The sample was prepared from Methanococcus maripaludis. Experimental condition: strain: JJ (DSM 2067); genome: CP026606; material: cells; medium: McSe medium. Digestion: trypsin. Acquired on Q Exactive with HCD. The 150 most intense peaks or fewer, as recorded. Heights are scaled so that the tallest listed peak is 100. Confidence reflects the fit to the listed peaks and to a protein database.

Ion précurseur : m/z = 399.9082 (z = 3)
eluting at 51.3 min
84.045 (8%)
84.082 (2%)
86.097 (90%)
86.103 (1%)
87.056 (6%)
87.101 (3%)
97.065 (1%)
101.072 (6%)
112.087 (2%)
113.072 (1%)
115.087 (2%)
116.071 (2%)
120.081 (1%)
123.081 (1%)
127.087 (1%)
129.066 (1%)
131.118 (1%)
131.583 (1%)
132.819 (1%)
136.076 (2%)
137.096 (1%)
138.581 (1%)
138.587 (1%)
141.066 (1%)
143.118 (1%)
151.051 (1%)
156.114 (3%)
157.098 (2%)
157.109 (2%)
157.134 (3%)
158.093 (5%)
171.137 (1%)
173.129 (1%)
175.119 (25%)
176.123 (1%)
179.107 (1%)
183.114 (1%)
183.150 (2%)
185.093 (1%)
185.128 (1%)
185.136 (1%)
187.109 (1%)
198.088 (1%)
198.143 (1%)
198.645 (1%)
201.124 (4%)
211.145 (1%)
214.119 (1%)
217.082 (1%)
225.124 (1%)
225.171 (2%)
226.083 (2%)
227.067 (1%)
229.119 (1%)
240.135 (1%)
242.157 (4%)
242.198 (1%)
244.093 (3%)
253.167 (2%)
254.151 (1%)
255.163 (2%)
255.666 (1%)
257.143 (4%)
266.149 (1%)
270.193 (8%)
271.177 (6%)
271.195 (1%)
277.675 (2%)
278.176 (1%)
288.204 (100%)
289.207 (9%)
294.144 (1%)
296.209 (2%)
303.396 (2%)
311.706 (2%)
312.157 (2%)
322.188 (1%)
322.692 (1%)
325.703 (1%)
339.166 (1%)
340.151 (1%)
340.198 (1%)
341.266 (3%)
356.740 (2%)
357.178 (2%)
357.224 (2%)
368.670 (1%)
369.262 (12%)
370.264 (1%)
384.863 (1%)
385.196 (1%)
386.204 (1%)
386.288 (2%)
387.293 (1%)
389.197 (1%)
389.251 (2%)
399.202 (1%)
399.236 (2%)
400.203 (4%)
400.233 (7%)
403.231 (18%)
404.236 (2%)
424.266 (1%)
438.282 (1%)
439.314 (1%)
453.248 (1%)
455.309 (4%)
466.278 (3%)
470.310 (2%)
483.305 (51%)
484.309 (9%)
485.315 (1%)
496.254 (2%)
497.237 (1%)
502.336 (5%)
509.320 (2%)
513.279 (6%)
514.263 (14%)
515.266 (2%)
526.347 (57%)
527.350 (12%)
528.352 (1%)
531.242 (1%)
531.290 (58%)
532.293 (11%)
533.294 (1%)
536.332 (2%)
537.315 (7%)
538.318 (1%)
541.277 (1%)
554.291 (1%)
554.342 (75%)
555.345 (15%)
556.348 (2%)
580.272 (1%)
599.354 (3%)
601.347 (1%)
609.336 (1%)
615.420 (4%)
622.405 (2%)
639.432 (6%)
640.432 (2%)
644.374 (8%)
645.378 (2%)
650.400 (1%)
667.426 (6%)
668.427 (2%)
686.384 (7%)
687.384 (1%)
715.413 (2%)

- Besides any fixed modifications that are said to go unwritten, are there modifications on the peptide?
  No reportable modification.

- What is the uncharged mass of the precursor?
  1196.703 Da, which is the difference m/z − 1.00728 multiplied by 3.

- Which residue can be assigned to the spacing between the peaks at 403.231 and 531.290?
  It works out to 128.059, which fits glutamine (Q) (residue mass 128.059).

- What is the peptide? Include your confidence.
  RLVNALQDIR, 0.99

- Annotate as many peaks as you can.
  84.045 is immonium Q-NH3, 86.097 is immonium L/I, 87.056 is immonium N, 87.101 is immonium L/I isotope, 101.072 is immonium Q, 112.087 is immonium R-NH3, 127.087 is b2-NH3²⁺, 157.109 is y1-H2O, 157.134 is int AL-CO, 158.093 is y1-NH3, 175.119 is y1, 176.123 is y1 isotope, 185.128 is int AL, 185.136 is b3²⁺, 201.124 is int DI-CO, 214.119 is int VN, 229.119 is int DI, 242.157 is b4²⁺, 242.198 is a2, 244.093 is int QD, 253.167 is b2-NH3, 257.143 is y4-H2O²⁺, 266.149 is y4²⁺, 270.193 is b2, 271.177 is y2-NH3, 271.195 is b2 isotope, 277.675 is b5²⁺, 278.176 is b5²⁺ isotope, 288.204 is y2, 289.207 is y2 isotope, 322.692 is y5²⁺, 325.703 is b6-NH3²⁺, 341.266 is a3, 357.178 is int LQD, 369.262 is b3, 370.264 is b3 isotope, 386.204 is y3-NH3, 403.231 is y3, 404.236 is y3 isotope, 455.309 is a4, 466.278 is b4-NH3, 483.305 is b4, 484.309 is b4 isotope, 485.315 is b4 2nd isotope, 513.279 is y4-H2O, 514.263 is y4-NH3, 515.266 is y4-NH3 isotope, 526.347 is a5, 527.350 is a5 isotope, 528.352 is a5 2nd isotope, 531.290 is y4, 532.293 is y4 isotope, 533.294 is y4 2nd isotope, 536.332 is b5-H2O, 537.315 is b5-NH3, 538.318 is b5-NH3 isotope, 554.342 is b5, 555.345 is b5 isotope, 556.348 is b5 2nd isotope, 599.354 is prec²⁺, 639.432 is a6, 640.432 is a6 isotope, 644.374 is y5, 645.378 is y5 isotope, 650.400 is b6-NH3, 667.426 is b6, 668.427 is b6 isotope, 715.413 is y6

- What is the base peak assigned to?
  The peak at m/z 288.204 is the ion y2, which here means the last 2 residues (IR), charge 1+.

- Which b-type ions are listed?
  b2, b3, b4, b5 and b6.

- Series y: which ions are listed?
  y1, y2, y3, y4, y5 and y6.

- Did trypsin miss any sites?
  Count: 1. Location: after R1.